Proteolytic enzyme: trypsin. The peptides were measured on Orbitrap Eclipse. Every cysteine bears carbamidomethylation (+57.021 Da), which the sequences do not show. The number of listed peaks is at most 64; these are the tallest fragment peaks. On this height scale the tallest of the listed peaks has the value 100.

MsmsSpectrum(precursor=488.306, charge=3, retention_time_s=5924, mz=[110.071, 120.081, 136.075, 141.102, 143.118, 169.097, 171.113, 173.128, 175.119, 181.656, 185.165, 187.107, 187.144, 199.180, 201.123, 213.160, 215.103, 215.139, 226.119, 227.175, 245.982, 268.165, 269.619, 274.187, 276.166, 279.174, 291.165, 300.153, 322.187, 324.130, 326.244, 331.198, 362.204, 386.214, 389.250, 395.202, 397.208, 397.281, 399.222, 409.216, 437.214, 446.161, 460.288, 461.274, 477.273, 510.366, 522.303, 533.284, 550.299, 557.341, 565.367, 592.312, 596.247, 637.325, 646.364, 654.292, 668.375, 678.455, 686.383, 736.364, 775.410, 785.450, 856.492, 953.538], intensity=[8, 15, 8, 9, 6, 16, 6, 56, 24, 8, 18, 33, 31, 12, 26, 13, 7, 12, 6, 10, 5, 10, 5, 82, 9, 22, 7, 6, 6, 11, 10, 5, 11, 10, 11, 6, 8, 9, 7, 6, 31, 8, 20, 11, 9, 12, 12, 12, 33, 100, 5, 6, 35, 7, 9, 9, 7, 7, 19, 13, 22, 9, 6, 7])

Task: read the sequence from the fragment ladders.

The precursor appears at m/z 488.306 with charge 3+; its neutral mass is 1461.896 Da.

The y-ion series, read from the C-terminus, with a start of 19.018 (water plus a proton):
y1 175.119: +156.101 = R
y2 276.166: +101.047 = T
y3 389.250: +113.084 = L/I
y4 460.288: +71.038 = A
y5 557.341: +97.053 = P
y6 686.383: +129.042 = E
y7 785.450: +99.067 = V
y8 856.492: +71.042 = A
y9 953.538: +97.046 = P
Subtracting the last y ion from MH+: 509.37 = a stretch that the mass alone does not identify

b series read N-terminus first; origin at a proton (1.007):
b2 213.160: +212.153 = a gap that could be L/I + V
b3 326.244: +113.084 = L/I
b5 510.366: +184.122 = a gap that could be A + L/I
b7 678.455: +168.089 = a gap that could be A + P

Sequence with mass gaps: [212.153]L[184.122]PAVEPALTR. Any L could be I.

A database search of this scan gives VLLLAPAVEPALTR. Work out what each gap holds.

VL accounts for the 212.153 gap (calc. 212.152).
LA accounts for the 184.122 gap (calc. 184.121).
The whole peptide comes to 1461.892 Da, against 1461.896 measured.

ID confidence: 0.99
Ion assignments: 175.119 = y1 | 185.165 = a2 | 213.160 = b2 | 268.165 = internal-PAV | 276.166 = y2 | 279.174 = y5^2+ | 300.153 = internal-AVE | 326.244 = b3 | 389.250 = y3 | 397.208 = internal-PAVE | 460.288 = y4 | 477.273 = y9^2+ | 510.366 = b5 | 557.341 = y5 | 668.375 = y6-H2O | 678.455 = b7 | 686.383 = y6 | 785.450 = y7 | 856.492 = y8 | 953.538 = y9
Likely co-fragmented peptide: TIVALDLGSMVAGSK (3+, m/z 487.94): 215.139 = b2 | 291.165 = y3 | 362.204 = y4 | 461.274 = y5 | 592.312 = y6 | 736.364 = y8